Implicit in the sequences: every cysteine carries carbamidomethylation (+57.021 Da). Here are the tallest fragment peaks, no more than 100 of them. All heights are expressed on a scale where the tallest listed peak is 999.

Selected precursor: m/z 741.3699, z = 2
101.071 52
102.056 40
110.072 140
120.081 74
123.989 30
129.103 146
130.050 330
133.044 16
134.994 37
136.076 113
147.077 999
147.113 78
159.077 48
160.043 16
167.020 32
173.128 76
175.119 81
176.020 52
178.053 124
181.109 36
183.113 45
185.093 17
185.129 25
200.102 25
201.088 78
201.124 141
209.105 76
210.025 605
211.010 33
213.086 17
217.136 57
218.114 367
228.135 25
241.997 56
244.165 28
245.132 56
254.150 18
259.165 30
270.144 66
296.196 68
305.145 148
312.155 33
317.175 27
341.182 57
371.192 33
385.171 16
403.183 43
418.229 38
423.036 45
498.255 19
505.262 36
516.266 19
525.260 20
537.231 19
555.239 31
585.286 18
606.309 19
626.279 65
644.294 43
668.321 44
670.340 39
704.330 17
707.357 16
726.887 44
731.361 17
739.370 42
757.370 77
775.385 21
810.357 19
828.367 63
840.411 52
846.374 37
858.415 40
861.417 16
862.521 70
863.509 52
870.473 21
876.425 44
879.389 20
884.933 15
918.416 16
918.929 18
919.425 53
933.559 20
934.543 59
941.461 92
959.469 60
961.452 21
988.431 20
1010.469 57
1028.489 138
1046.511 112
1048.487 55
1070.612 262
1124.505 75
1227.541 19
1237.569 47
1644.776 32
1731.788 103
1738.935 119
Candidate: LSLSDSTATTSLSAQ
Assignment confidence: 99%
PTMs: none
Elemental formula: C60H104N16O27
Calculated mass: 1480.7257 Da
Precursor error: -0.3 ppm
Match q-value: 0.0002
From protein: Pyridoxamine 5'phosphate oxidase family superfamily protein (ACA1_170220, L8HFI3)
Position in protein: 175-189
Order not fixed by the main ion series: L1-S2, L3-D5, S6-A8
Annotation:
147.077,y1
218.114,y2
130.050,y1-NH3
305.145,y3
201.124,b2
1046.511,b11-H2O
201.088,y2-NH3
757.370,b8-H2O
173.128,a2
296.196,b3-H2O
959.469,b10-H2O
101.071,imm. Q
183.113,b2-H2O
876.425,b9
403.183,int SLSD
858.415,b9-H2O
418.229,y4
505.262,y5
200.102,y2-H2O
775.385,b8
498.255,b5-H2O
516.266,b5
606.309,y6
585.286,b6-H2O
707.357,y7

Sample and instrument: Sample from Acanthamoeba castellanii str. Neff. Proteomic identification of cyst wall proteins of Acanthamoeba castellanii from purified mature cyst walls. Biological replicates were digested in solution or in gel with trypsin or chymotrypsin and analysed by LC-MS/MS to identify lectin families. The sample: strain: Neff; material: purified mature cyst walls. The peptides result from digestion with trypsin.